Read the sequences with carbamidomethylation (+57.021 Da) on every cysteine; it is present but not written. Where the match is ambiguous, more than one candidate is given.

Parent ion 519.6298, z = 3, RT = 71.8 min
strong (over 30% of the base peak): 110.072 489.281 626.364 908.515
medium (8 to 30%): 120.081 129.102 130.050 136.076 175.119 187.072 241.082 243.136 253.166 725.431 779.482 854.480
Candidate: ARIDGLVETLGLGSR (prob. 90%)
Modified residues: none; Bonds covered: 5 of 14; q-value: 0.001; Order not shown by the fragments: A1-L6, T9-L10, G11-S14
Identified fragments:
- y1, 175.119
- y5, 489.281
- b6, 626.364
- b7, 725.431
- b8, 854.480

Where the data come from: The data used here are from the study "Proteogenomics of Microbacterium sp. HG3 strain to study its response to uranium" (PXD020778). The sample derives from Microbacterium sp. Sample details: strain: HG3. Digestion protease: trypsin. Instrument = Q Exactive HF.